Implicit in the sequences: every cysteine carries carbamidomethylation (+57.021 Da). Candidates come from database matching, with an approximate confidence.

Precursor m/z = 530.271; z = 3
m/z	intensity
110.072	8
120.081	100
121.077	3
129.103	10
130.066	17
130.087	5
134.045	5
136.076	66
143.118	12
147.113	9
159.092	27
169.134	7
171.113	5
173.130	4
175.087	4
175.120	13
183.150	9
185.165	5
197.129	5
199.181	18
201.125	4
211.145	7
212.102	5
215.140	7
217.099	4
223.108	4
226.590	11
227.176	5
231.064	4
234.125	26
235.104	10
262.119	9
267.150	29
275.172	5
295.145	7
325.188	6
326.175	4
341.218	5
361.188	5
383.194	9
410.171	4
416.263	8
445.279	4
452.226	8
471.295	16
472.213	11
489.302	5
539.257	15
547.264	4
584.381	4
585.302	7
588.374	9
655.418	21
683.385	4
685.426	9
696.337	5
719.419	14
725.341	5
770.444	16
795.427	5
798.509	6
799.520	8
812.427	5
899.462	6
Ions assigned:
imm. F 120.081
imm. Y 136.076
imm. W 159.092
y1+ 175.120
a2+ 199.181
b2+ 227.176
b3+ 341.218
int NFV 361.188
y3+ 452.226
y4+ 539.257
y5+ 725.341
Potential peptides:
#1 LINFVYNWSYNR (0.99)
Calculated mass: 1587.7834 Da
Share of listed intensity explained: 38%
Backbone bonds with an ion: 6 of 11
Organism: Arabidopsis thaliana
Measured neutral mass: 1587.791 Da
Order not shown by the fragments: F4-N7, Y10-N11
Probable co-eluting peptide: NFLTLPNIK, 2+, precursor 530.31. Ions: y1+ 147.113, b2+ 262.119, y4+ 471.295, y5+ 584.381, y6+ 685.426, y7+ 798.509

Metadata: Sample species: Arabidopsis thaliana. The study asks how state transitions affect thylakoid protein turnover in Arabidopsis. In vivo 15N labelling was used to measure turnover rates in wild type Col-0 and in stn7-1 and tap38-1 knockout mutants, which are locked in State I and State II respectively. Only two wild-type runs, at labelling time points T0 and T1, are present here. The peptides result from digestion with trypsin. The measurements used Orbitrap Exploris 240 as the mass spectrometer and HCD for fragmentation.